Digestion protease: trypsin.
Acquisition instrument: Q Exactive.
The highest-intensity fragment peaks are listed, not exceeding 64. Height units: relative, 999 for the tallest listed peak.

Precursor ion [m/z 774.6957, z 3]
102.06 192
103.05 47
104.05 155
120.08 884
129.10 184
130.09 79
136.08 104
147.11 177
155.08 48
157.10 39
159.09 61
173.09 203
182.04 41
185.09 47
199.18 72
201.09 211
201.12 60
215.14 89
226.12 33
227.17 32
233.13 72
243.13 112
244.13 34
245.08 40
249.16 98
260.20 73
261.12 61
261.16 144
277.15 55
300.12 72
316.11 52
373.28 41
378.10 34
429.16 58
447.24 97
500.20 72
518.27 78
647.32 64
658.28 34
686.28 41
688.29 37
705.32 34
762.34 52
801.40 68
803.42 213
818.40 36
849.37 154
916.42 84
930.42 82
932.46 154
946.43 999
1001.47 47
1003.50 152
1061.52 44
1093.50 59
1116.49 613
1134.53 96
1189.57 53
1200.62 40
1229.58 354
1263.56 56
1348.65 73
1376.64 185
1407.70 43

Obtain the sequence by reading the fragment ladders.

The precursor ion at m/z 774.6957 carries charge 3+, so its neutral mass is 2321.065 Da.

y series read C-terminus first; origin at water plus a proton (19.018):
y1 147.11: +128.09 = K
y2 261.16: +114.05 = N
y3 447.24: +186.08 = W
y4 518.27: +71.03 = A
y5 647.32: +129.05 = E
y6 762.34: +115.02 = D
y7 849.37: +87.03 = S
y8 946.43: +97.06 = P
y9 1093.50: +147.07 = F
Delta mass, final y ion to intact peptide (MH+): 1228.57 = a gap (residues unknown)

Beginning at a proton (1.007), read the b ions from the N-terminus:
b2 201.09: +200.08 = possibly A + E
b3 316.11: +115.02 = D
b ion 1001.47: +685.36 = a gap (residues unknown)
b ion 1116.49: +115.02 = D
b ion 1229.58: +113.09 = L/I
b ion 1376.64: +147.06 = F

Sequence with mass gaps: <200.08>D<685.36>DLFPSDEAWNK. L is written for L/I.

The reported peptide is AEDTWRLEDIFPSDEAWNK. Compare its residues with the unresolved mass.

AE weighs 200.080, for the gap of 200.08.
TWRLE weighs 685.355, for the gap of 685.36.
Its calculated mass is 2321.060 Da, and the precursor gives 2321.065.

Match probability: 99%
Identified fragments: 102.06 imm. E, 120.08 imm. F, 129.10 y1-H2O, 130.09 y1-NH3, 147.11 y1, 157.10 int. PS-CO, 159.09 imm. W, 173.09 a2, 185.09 int. PS, 201.09 b2, 215.14 int. LE-CO, 243.13 int. LE, 244.13 y2-NH3, 245.08 int. ED, 261.16 y2, 300.12 int. PSD, 316.11 b3, 429.16 int. PSDE, 447.24 y3, 500.20 int. PSDEA, 518.27 y4, 647.32 y5, 686.28 int. PSDEAW, 762.34 y6, 849.37 y7, 946.43 y8, 1001.47 b8, 1093.50 y9, 1116.49 b9, 1189.57 y10-NH3, 1229.58 b10, 1348.65 a11, 1376.64 b11